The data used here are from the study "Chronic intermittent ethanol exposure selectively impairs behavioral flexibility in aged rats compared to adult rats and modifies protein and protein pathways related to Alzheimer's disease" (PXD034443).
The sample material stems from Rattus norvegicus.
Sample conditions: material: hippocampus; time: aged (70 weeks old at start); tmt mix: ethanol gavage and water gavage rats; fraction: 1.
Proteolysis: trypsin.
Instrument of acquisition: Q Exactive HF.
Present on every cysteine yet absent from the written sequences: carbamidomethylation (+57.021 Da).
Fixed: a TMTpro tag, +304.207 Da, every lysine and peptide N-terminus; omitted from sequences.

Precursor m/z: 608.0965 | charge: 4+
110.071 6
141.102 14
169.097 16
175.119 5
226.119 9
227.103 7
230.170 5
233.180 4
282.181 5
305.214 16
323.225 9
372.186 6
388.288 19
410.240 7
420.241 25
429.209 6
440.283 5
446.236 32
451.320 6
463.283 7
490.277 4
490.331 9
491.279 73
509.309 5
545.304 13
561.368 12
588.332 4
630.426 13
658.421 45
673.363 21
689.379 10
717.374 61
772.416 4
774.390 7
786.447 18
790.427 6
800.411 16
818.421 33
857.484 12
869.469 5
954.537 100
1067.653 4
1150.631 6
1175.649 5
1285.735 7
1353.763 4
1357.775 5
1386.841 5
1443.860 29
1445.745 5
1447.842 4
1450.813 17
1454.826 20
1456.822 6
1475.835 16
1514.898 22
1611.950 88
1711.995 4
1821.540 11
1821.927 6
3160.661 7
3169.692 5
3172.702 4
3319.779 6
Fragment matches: int(AP-CO) at 141.102, int(AP) at 169.097, y(1) at 175.119, int(PAG) at 226.119, int(PE) at 227.103, int(PAL) at 282.181, intact tag at 305.214, int(PALQ) at 410.240, b(1) at 420.241, y(4)-NH3 at 429.209, y(4) at 446.236, a(2) at 463.283, int(GK) at 490.331, b(2) at 491.279, int(PALQV) at 509.309, y(5) at 545.304, int(AGK) at 561.368, b(3) at 588.332, int(PAGK) at 658.421, y(6) at 673.363, a(4) at 689.379, b(4) at 717.374, y(7) at 786.447, a(5) at 790.427, b(5)-H2O at 800.411, b(5) at 818.421, y(8) at 857.484, y(9) at 954.537, y(10) at 1386.841, y(11) at 1443.860, a(9) at 1447.842, b(9) at 1475.835, y(12) at 1514.898, y(13) at 1611.950
Call: DAPETPAGKPALQVPSSR 0.99
Monoisotopic mass: 2428.3571 Da
Error: -0.1 ppm
Intensity explained: 78%
Cleavages seen: 15 of 17
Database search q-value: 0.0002
Protein's organism: Rattus norvegicus
Order taken from the database: P15-S17